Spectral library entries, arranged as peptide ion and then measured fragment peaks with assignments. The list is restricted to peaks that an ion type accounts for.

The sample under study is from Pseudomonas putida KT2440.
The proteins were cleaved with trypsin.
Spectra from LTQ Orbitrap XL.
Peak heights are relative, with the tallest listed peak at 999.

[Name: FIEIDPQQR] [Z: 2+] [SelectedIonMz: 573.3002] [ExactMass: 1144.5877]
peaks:
86.097 : 617 Imm-L/I | 120.081 : 604 Imm-F | 175.119 : 59 y1 | 215.138 : 51 int(IE-CO) | 233.164 : 999 a2 | 243.133 : 39 int(IE) | 261.159 : 302 b2 | 390.204 : 102 b3 | 528.288 : 901 y4 | 643.313 : 131 y5 |
756.395 : 174 y6 | 885.440 : 524 y7
Certainty: very strong

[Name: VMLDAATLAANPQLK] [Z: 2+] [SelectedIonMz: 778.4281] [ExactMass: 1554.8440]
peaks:
203.121 : 716 a2 | 226.117 : 55 int(PQ) | 231.116 : 911 b2 | 360.157 : 117 int(MLD) | 485.309 : 999 y4 | 599.349 : 302 y5 | 670.386 : 442 y6 | 741.424 : 795 y7 | 854.511 : 449 y8 | 955.556 : 819 y9 |
1026.592 : 467 y10 | 1097.627 : 115 y11 | 1212.647 : 365 y12
Certainty: very strong

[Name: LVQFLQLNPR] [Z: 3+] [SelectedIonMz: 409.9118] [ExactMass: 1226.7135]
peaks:
86.097 : 999 Imm-L/I | 101.071 : 314 Imm-Q | 120.081 : 179 Imm-F | 175.119 : 214 y1 | 185.165 : 163 a2 | 213.158 : 20 b2 | 255.146 : 167 y2-NH3 | 272.172 : 325 y2 | 276.133 : 19 int(QF) | 341.218 : 320 b3 |
386.213 : 239 y3 | 488.288 : 130 b4 | 499.299 : 382 y4 | 610.329 : 131 y5-NH3 | 627.354 : 133 y5
Certainty: very strong